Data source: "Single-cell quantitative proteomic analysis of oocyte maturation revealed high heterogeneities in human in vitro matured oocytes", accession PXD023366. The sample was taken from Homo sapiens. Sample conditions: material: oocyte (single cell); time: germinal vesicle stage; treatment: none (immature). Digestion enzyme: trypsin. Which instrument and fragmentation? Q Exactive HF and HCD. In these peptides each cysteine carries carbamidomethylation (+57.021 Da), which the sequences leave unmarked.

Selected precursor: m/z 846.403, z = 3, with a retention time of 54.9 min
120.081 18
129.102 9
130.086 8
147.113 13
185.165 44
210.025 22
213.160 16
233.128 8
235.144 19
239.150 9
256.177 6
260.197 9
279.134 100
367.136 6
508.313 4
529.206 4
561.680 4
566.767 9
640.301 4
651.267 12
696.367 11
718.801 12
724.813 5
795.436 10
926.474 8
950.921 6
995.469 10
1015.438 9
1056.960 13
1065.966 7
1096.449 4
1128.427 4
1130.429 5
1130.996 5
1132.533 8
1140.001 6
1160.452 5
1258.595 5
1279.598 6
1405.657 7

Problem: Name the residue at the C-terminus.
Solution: Lysine (K).

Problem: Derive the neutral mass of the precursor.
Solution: Mass (neutral) 2536.187 Da, computed as (m/z − 1.00728) × 3.

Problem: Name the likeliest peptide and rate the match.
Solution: VRPEVDVMCTAFHDNEETFLK
Conf.: confident, 99%

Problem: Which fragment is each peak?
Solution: 120.081 b2-NH3++; 129.102 y1-H2O; 130.086 y1-NH3; 147.113 y1; 233.128 b4-NH3++; 239.150 b2-NH3; 256.177 b2; 260.197 y2; 367.136 internal-HDN; 508.313 y4; 566.767 y9++; 640.301 y10++; 696.367 b6; 795.436 b7; 926.474 b8; 950.921 b16++; 995.469 y8; 1015.438 b17++; 1056.960 b18-H2O++; 1065.966 b18++; 1130.996 b19-NH3++; 1132.533 y9; 1258.595 b11; 1279.598 y10; 1405.657 b12